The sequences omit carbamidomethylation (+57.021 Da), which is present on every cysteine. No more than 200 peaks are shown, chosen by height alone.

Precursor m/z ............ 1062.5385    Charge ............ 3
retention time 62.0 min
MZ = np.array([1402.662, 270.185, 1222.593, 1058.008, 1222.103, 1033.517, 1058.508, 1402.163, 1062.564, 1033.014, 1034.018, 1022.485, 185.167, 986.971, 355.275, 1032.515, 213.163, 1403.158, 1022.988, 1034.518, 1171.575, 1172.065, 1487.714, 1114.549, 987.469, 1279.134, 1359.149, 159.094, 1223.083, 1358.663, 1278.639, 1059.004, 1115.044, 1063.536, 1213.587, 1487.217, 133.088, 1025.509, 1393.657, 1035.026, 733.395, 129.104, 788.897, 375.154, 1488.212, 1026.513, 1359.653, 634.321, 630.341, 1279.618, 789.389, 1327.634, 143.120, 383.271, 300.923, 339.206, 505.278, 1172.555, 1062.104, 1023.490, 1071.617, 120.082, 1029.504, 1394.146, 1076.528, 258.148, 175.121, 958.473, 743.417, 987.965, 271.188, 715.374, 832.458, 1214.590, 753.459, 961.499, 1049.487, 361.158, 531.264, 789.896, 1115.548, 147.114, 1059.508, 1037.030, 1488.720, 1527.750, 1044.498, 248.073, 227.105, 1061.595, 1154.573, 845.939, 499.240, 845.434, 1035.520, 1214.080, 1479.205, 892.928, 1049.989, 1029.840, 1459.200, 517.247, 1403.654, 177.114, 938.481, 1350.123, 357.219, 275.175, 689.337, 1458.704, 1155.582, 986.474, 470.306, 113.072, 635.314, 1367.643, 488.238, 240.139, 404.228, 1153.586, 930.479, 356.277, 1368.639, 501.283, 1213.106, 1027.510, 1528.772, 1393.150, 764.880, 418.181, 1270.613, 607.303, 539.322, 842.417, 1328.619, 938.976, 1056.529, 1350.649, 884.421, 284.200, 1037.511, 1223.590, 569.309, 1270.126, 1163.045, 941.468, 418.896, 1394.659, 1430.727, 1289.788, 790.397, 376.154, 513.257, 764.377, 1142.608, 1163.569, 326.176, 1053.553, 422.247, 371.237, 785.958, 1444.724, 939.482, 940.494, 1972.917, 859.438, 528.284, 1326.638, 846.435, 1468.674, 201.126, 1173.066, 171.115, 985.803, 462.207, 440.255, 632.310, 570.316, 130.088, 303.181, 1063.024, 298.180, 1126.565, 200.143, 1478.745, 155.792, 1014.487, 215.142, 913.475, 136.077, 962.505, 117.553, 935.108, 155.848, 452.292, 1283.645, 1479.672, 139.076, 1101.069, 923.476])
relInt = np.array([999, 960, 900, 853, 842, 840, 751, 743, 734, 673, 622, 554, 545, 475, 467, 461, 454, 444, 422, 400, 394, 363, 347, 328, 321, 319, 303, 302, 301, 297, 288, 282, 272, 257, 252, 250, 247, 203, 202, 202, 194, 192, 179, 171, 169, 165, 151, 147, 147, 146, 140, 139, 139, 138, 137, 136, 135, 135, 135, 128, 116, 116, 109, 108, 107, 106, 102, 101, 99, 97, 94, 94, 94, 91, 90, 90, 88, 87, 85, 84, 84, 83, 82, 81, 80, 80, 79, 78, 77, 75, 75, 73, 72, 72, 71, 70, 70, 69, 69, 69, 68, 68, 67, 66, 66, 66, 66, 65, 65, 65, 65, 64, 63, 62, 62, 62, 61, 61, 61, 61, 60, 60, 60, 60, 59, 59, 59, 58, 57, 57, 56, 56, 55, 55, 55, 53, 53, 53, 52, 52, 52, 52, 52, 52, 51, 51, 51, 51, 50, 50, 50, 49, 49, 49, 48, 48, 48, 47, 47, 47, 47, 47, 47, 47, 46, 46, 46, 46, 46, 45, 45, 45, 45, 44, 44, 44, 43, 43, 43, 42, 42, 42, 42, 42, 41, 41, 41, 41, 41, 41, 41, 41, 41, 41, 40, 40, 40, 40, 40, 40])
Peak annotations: 175.121: y(1) | 303.181: y(2) | 404.228: y(3) | 505.278: y(4) | 634.321: y(5) | 733.395: y(6) | 832.458: y(7) | 961.499: y(8) | 1076.528: y(9) | 1213.587: y(10) | 607.303: y(10)++ | 1327.634: y(11) | 1527.750: y(13) | 764.377: y(13)++ | 892.928: y(15)++ | 958.473: y(16)++ | 1972.917: y(17) | 986.971: y(17)++ | 1022.485: y(18)++ | 1058.008: y(19)++ | 1114.549: y(20)++ | 1171.575: y(21)++ | 1222.103: y(22)++ | 1278.639: y(23)++ | 1358.663: y(24)++ | 1402.163: y(25)++ | 1458.704: y(26)++ | 1487.217: y(27)++ | 213.163: b(2) | 270.185: b(3) | 383.271: b(4) | 470.306: b(5) | 630.341: b(6) | 743.417: b(7) | 1071.617: b(10) | 488.238: y(4)-NH3 | 715.374: y(6)-H2O | 884.421: y(15)-NH3++ | 1049.487: y(19)-NH3++ | 1163.045: y(21)-NH3++ | 1213.106: y(22)-H2O++ | 1270.126: y(23)-NH3++ | 1350.123: y(24)-NH3++ | 1393.150: y(25)-H2O++ | 1393.657: y(25)-NH3++ | 452.292: b(5)-H2O | 941.468: b(9)-NH3 | 185.167: a(2) | 355.275: a(4) | 1056.529: parent-H2O+++ | 143.120: int(IG-CO) | 171.115: int(IG) | 201.126: int(IS) | 215.142: int(IT) | 240.139: int(GIS-H2O) | 248.073: int(SC) | 258.148: int(GIS) | 284.200: int(IGI) | 361.158: int(ISC) | 418.181: int(GISC) | 462.207: int(SCIT) | 271.188: b(3) isotope | 356.277: a(4) isotope | 764.880: y(13)++ isotope | 962.505: y(8) isotope | 987.469: y(17)++ isotope | 987.965: y(17)++ 2nd isotope | 1022.988: y(18)++ isotope | 1023.490: y(18)++ 2nd isotope | 1049.989: y(19)-NH3++ isotope | 1058.508: y(19)++ isotope | 1059.004: y(19)++ 2nd isotope | 1059.508: y(19)++ 3rd isotope | 1115.044: y(20)++ isotope | 1115.548: y(20)++ 2nd isotope | 1214.590: y(10) isotope | 1279.134: y(23)++ isotope | 1402.662: y(25)++ isotope | 1403.158: y(25)++ 2nd isotope | 1403.654: y(25)++ 3rd isotope | 1459.200: y(26)++ isotope | 1487.714: y(27)++ isotope | 1488.212: y(27)++ 2nd isotope | 1488.720: y(27)++ 3rd isotope
Proposed peptides:
  VIGISCITNLAAGMQESLNHDEVVETTQR	0.99
Formula: C132H221N39O48S2 | Error: +13.9 ppm | Intensity explained: 55% | Cleavages seen: 25 of 28 | Source protein: Purine nucleoside phosphorylase (RAK27_17435, A0AAW9K6X1) | Location: 229-257 | Precursor neutral mass: 3184.594 Da | Residues the ladder does not order: V1-I2, Q15-E16, S17-L18

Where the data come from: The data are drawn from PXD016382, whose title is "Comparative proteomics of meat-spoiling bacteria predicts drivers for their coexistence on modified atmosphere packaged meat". Recorded for this sample: material: bacterial cells; medium: meat simulation medium; time: exponential growth phase. The enzyme used for digestion was trypsin. The measurements used Q Exactive HF-X as the mass spectrometer and HCD for fragmentation.